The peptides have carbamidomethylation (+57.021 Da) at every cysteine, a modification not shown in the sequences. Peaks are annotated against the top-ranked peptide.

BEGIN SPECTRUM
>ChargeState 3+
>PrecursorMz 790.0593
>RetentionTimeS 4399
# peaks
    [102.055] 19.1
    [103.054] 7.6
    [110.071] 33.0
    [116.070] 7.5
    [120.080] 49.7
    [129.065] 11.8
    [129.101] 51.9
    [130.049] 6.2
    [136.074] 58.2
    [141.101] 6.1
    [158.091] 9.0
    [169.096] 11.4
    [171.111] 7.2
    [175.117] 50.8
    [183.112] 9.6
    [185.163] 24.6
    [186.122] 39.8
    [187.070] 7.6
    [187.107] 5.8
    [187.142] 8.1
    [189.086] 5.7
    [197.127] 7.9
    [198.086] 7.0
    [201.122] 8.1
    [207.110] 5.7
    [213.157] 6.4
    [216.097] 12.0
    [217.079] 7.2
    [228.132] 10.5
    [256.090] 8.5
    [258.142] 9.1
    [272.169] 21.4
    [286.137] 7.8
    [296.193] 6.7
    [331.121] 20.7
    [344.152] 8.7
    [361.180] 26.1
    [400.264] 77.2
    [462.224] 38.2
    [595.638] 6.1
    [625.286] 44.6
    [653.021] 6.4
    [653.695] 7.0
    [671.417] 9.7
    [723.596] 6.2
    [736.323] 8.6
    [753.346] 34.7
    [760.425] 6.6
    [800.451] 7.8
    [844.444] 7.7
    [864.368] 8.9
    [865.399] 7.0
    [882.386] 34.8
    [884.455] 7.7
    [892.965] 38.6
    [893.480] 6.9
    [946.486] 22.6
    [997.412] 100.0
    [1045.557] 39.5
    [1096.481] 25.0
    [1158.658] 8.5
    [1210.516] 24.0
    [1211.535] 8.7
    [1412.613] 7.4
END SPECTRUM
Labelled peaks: Imm-E 102.055; Imm-F 120.080; Imm-Y 136.074; y1-NH3 158.091; b2-NH3 169.096; int. LG 171.111; y1 175.117; int. VL-CO 185.163; b2 186.122; int. GE 187.070; int. NT-H2O 198.086; int. VL 213.157; int. NT 216.097; int. LN 228.132; int. GEV 286.137; y3-NH3 344.152; y3 361.180; y4 462.224; y5 625.286; y6-NH3 736.323; y6 753.346; b7 760.425; y7-H2O 864.368; y7 882.386; b9 946.486; y8 997.412; b10 1045.557; y9 1096.481; y10 1210.516
Putative peptide: GKVFNTLGEVLNVDEQYTGER, high
Mods: none | Monoisotopic mass: 2367.1707 Da | Matched intensity: 62% | Bond coverage: 13 of 20 | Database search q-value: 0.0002 | Protein: ATP synthase subunit beta (atpD, P0A300) | Residues: 101-121 | Taxon: Streptomyces coelicolor | Residues the ladder does not order: G1-K2, V3-L7, G8-E9, G19-E20

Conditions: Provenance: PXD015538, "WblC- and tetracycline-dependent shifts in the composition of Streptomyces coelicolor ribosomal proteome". Derived from Streptomyces coelicolor A3(2). The protein sample was treated with trypsin for digestion. Precursors were fragmented using HCD; instrument: Q Exactive.